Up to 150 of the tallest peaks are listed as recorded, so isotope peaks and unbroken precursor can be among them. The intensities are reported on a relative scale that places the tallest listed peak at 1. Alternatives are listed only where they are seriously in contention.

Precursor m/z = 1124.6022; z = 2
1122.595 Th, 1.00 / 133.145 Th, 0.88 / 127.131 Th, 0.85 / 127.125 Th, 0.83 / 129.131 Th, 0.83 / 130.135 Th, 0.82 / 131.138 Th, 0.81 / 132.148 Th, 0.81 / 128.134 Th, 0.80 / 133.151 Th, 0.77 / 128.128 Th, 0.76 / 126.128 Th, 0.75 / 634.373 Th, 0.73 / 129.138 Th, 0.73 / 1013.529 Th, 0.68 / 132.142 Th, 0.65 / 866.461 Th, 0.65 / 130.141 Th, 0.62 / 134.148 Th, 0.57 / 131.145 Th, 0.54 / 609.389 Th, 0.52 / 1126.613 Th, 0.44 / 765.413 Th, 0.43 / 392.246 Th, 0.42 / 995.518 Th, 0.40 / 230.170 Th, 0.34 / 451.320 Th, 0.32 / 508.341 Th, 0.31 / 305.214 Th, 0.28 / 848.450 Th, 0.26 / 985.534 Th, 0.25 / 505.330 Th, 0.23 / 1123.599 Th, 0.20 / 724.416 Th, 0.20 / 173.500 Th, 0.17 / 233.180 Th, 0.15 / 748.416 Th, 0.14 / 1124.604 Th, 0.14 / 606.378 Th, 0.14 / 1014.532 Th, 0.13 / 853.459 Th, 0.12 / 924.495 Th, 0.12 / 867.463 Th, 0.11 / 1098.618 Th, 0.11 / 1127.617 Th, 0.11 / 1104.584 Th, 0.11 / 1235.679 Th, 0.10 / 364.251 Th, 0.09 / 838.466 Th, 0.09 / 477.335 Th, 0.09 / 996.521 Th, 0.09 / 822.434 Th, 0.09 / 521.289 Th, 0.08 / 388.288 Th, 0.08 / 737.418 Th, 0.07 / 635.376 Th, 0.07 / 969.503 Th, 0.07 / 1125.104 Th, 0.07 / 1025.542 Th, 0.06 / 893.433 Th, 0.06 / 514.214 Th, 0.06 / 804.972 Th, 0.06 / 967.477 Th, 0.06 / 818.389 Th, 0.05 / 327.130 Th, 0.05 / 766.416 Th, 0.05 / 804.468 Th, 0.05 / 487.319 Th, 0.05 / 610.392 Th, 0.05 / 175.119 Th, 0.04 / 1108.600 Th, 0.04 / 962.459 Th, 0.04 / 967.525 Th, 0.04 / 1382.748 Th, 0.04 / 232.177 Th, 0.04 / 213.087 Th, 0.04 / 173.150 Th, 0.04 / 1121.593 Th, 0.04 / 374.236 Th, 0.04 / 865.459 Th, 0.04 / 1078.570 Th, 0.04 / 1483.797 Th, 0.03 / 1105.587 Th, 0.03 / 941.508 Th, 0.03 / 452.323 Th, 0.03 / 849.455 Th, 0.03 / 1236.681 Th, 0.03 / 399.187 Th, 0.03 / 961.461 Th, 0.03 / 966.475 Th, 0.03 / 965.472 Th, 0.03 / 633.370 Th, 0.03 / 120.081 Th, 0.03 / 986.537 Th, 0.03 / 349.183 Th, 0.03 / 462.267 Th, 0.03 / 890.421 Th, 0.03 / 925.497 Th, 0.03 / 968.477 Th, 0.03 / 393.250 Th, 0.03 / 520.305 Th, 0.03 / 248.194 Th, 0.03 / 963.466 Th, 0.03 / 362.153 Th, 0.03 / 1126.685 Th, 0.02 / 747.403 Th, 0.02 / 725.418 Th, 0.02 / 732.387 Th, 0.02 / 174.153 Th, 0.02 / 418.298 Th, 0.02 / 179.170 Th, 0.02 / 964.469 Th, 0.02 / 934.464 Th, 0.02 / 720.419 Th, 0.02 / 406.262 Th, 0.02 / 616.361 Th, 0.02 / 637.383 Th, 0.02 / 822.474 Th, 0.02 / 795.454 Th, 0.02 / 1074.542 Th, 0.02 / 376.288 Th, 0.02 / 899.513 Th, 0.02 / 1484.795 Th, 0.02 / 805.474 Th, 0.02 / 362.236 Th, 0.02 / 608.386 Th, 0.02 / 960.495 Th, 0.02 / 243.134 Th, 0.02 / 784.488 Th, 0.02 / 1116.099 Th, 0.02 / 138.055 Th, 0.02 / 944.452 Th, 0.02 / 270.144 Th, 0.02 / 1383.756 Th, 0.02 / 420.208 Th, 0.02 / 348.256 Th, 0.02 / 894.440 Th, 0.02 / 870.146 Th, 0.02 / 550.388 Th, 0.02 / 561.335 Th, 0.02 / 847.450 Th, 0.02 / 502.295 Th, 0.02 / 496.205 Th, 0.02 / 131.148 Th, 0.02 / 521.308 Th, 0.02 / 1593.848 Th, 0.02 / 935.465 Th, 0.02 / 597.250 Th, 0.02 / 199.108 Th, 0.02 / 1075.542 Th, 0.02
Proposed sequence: (tmtpro)-SLEMTFIPTAEDTGK(tmtpro)
Confidence: high, 99%
Modifications: a TMTpro tag on the N-terminus and a TMTpro tag on K15
Molecular formula: C87[13C]14H164N18[15N]4O32S
Calculated monoisotopic mass: 2247.1954 Da
Error: -2.5 ppm
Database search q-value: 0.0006
From protein: Vascular cell adhesion protein 1 (Vcam1, P29534)
Location: 465-479
Observed mass: 2247.190 Da
Matched peaks:
- y8, 1122.595
- reporter, 133.145
- reporter, 127.131
- reporter, 127.125
- reporter, 129.131
- reporter, 130.135
- reporter, 131.138
- reporter, 132.148
- reporter, 128.134
- reporter, 133.151
- reporter, 128.128
- reporter, 126.128
- b3, 634.373
- reporter, 129.138
- b6, 1013.529
- reporter, 132.142
- b5, 866.461
- reporter, 130.141
- reporter, 134.148
- reporter, 131.145
- y3, 609.389
- b7, 1126.613
- b4, 765.413
- b1, 392.246
- b6-H2O, 995.518
- y1, 451.320
- y2, 508.341
- cleaved tag, 305.214
- b5-H2O, 848.450
- a6, 985.534
- b2, 505.330
- y8 13C, 1123.599
- y4, 724.416
- parent++, 1124.604
- a3, 606.378
- b6 13C, 1014.532
- y5, 853.459
- y6, 924.495
- b5 13C, 867.463
- a7, 1098.618
- b7 13C, 1127.617
- y8-H2O, 1104.584
- y9, 1235.679
- a1, 364.251
- a5, 838.466
- a2, 477.335
- b6-H2O 13C, 996.521
- a4, 737.418
- b3 13C, 635.376
- parent++ 13C, 1125.104
- y7, 1025.542
- int PTAED, 514.214
- b4 13C, 766.416
- b2-H2O, 487.319
- y3 13C, 610.392
- b7-H2O, 1108.600
- y10, 1382.748
- y11, 1483.797
- y8-H2O 13C, 1105.587
- y1 13C, 452.323
- b5-H2O 13C, 849.455
- y9 13C, 1236.681
- int PTAE, 399.187
- immonium F, 120.081
- a6 13C, 986.537
- y6 13C, 925.497
- b1 13C, 393.250
- b4-H2O, 747.403
- y4 13C, 725.418
- b3-H2O, 616.361
- y11 13C, 1484.795
- int LE, 243.134
- parent-NH3++, 1116.099
- int PTA, 270.144
- y10 13C, 1383.756
- reporter, 131.148
- int PT, 199.108

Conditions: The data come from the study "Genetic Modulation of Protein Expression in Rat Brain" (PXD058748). Derived from Rattus norvegicus. Experimental condition: material: whole brain. Protein cleavage by trypsin. Instrument: Orbitrap Fusion (fragmentation by HCD).